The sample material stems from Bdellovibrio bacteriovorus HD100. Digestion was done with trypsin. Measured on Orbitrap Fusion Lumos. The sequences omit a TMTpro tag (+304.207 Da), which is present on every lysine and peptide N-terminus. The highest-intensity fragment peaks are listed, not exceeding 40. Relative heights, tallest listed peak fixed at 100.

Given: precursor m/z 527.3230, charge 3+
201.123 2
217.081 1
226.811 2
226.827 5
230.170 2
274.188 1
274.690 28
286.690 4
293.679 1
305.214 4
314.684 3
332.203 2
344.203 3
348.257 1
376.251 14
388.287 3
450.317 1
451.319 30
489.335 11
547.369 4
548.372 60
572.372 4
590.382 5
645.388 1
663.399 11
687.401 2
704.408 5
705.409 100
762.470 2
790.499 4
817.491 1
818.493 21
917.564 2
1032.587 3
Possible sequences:
#1 ALTDIVDPK [firm, 99%]
PTMs: only the fixed ones | Formula: C59[13C]14H124N12[15N]4O21 | Theoretical neutral mass: 1578.9478 Da | Precursor mass error: -0.4 ppm | Cleavages seen: 8 of 8 | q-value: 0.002 | Order not fixed by the main ion series: none
What each peak is: 451.319 -> y1 | 548.372 -> y2 | 274.690 -> y2²⁺ | 663.399 -> y3 | 332.203 -> y3²⁺ | 762.470 -> y4 | 376.251 -> b1 | 489.335 -> b2 | 590.382 -> b3 | 705.409 -> b4 | 818.493 -> b5 | 917.564 -> b6 | 1032.587 -> b7 | 645.388 -> y3-H2O | 572.372 -> b3-H2O | 687.401 -> b4-H2O | 348.257 -> a1 | 790.499 -> a5 | 217.081 -> internal-TD | 305.214 -> whole tag